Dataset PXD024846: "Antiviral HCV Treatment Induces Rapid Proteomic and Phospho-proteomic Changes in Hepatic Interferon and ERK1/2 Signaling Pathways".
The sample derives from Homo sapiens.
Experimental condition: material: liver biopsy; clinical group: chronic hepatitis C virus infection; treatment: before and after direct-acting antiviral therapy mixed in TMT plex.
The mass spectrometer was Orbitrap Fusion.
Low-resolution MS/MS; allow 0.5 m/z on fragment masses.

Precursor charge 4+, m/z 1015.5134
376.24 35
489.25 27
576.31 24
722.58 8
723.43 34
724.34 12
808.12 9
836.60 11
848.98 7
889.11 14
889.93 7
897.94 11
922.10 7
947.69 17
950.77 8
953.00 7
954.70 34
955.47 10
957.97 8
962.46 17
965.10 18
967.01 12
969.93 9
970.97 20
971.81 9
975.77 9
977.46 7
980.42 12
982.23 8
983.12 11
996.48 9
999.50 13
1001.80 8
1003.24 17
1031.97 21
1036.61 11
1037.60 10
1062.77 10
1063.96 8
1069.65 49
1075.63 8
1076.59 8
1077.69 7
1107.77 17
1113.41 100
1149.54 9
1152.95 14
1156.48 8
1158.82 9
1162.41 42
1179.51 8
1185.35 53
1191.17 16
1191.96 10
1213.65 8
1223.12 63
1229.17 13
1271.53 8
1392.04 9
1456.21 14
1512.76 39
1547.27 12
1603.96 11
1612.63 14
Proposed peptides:
1) [TMT6plex]-K[TMT6plex]LS[Phospho]DFGQETSYIEDNC[Carbamidomethyl]NQNGAISLIFSLK[TMT6plex] (low)
2) [TMT6plex]-K[TMT6plex]LSDFGQETS[Phospho]YIEDNC[Carbamidomethyl]NQNGAISLIFSLK[TMT6plex] (very low)
3) [TMT6plex]-K[TMT6plex]LSDFGQET[Phospho]SYIEDNC[Carbamidomethyl]NQNGAISLIFSLK[TMT6plex] (very low)
Protein match: Phenylalanine-4-hydroxylase (PAH, P00439) | Protein positions: 14-42
Ions assigned, assuming the first: 376.24 = y1; 489.25 = y2; 576.31 = y3; 723.43 = y4; 836.60 = y5; 1036.61 = y7; 1149.54 = y8; 722.58 = b8++; 1213.65 = b16++; 1612.63 = b24++; 848.98 = b11-H3PO4++; 969.93 = b13-H3PO4++; 897.94 = b11++ or y14++; 954.70 = y15++ or b12++; 1076.59 = b14++ or y17++; 1392.04 = b19++ or y11; 724.34 = y4 13C